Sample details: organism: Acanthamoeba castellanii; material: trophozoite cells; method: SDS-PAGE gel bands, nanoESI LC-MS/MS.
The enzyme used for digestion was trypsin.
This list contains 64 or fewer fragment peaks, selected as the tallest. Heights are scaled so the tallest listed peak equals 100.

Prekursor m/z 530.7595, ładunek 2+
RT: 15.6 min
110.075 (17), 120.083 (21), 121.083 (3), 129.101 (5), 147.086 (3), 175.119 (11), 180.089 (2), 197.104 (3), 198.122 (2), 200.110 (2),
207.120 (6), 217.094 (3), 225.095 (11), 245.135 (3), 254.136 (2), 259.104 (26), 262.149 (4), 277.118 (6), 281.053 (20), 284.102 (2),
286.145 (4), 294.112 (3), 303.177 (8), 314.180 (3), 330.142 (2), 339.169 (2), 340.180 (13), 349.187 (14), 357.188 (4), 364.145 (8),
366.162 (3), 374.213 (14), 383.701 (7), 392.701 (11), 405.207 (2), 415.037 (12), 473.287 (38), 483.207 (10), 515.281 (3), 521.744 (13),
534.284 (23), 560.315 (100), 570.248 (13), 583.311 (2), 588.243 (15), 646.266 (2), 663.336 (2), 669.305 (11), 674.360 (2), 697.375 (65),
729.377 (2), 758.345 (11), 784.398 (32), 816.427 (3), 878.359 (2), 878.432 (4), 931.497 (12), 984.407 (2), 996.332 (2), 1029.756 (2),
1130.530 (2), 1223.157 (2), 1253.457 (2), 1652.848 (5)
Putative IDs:
1) [Acetyl]-SFSHSVAQR (0.99)
Modifications: acetylation on the N-terminus
Precursor mass error: -5.0 ppm
Matched intensity: 66%
Bond coverage: 7 of 8
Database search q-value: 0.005
Observed mass: 1059.504 Da
Residues whose order the peaks leave open: S1-F2
Peak identities:
110.075 (17) [?], 120.083 (21) [Imm-F], 121.083 (3) [?], 129.101 (5) [?], 147.086 (3) [?], 175.119 (11) [y1], 180.089 (2) [?], 197.104 (3) [?], 198.122 (2) [?], 200.110 (2) [?],
207.120 (6) [?], 217.094 (3) [?], 225.095 (11) [?], 245.135 (3) [?], 254.136 (2) [?], 259.104 (26) [b2-H2O], 262.149 (4) [?], 277.118 (6) [b2], 281.053 (20) [?], 284.102 (2) [?],
286.145 (4) [?], 294.112 (3) [?], 303.177 (8) [y2], 314.180 (3) [?], 330.142 (2) [?], 339.169 (2) [?], 340.180 (13) [y6-H2O++], 349.187 (14) [y6++], 357.188 (4) [y3-NH3], 364.145 (8) [b3],
366.162 (3) [?], 374.213 (14) [y3], 383.701 (7) [y7-H2O++], 392.701 (11) [y7++], 405.207 (2) [?], 415.037 (12) [?], 473.287 (38) [y4], 483.207 (10) [b4-H2O], 515.281 (3) [?], 521.744 (13) [?],
534.284 (23) [?], 560.315 (100) [y5], 570.248 (13) [?], 583.311 (2) [?], 588.243 (15) [b5], 646.266 (2) [?], 663.336 (2) [?], 669.305 (11) [b6-H2O], 674.360 (2) [?], 697.375 (65) [y6],
729.377 (2) [?], 758.345 (11) [b7], 784.398 (32) [y7], 816.427 (3) [?], 878.359 (2) [?], 878.432 (4) [?], 931.497 (12) [?], 984.407 (2) [?], 996.332 (2) [?], 1029.756 (2) [?],
1130.530 (2) [?], 1223.157 (2) [?], 1253.457 (2) [?], 1652.848 (5) [?]